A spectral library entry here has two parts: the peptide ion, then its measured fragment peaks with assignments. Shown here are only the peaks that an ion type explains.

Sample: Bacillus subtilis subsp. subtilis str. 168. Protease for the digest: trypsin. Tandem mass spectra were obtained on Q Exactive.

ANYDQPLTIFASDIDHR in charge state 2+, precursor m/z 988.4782
120.081 172 imm(F)
136.076 270 imm(Y)
175.119 239 y1
186.087 679 b2
244.092 206 internal DQ
312.177 999 y2
407.156 137 internal YDQ
464.178 203 b4
1073.539 155 y9
1174.597 334 y10
1384.719 994 y12
Match confidence: firm, 99%

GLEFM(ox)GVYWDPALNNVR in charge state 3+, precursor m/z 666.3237
102.056 74 imm(E)
120.081 441 imm(F)
136.076 401 imm(Y)
141.102 138 internal PA-CO
143.118 295 a2
159.092 367 imm(W)
169.097 125 internal PA
171.113 151 b2
175.119 140 y1
228.135 47 internal LN
284.125 50 internal DPA
300.156 70 b3
302.115 70 internal WD
304.132 56 internal M(ox)GV
350.149 48 internal YW
392.226 182 y7²⁺
465.175 60 internal YWD
502.273 212 y4
615.359 389 y5
686.393 327 y6
783.448 999 y7
898.465 92 y8
Match confidence: firm, 98%

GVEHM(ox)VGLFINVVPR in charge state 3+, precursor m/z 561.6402
110.072 115 imm(H)
120.081 999 imm(F)
129.102 243 a2
175.119 248 y1
186.124 141 y3²⁺
255.145 136 y2-NH3
272.172 181 y2
371.239 136 y3
470.308 132 y4
584.350 736 y5
839.399 156 b8
986.475 76 b9
Match confidence: firm, 99%

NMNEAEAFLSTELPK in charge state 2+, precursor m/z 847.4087
104.053 120 imm(M)
120.081 155 imm(F)
129.103 354 y1-H2O
130.087 113 y1-NH3
147.113 223 y1
201.088 107 internal EA
216.098 124 internal NE-CO
218.096 618 a2
226.082 158 internal NE-H2O
226.156 150 y2-H2O
229.064 208 b2-NH3
244.093 478 internal NE
244.166 999 y2
246.091 797 b2
297.120 81 internal NEA-H2O
315.132 275 internal NEA
343.107 131 b3-NH3
357.251 248 y3
360.134 255 b3
375.134 82 internal MNE
431.216 83 internal LSTE
472.150 88 b4-NH3
486.292 82 y4
489.176 220 b4
587.340 92 y5
674.376 336 y6
787.459 322 y7
934.524 368 y8
1005.564 559 y9
1134.607 414 y10
1205.644 516 y11
1334.692 177 y12
1448.731 149 y13
Match confidence: firm, 99%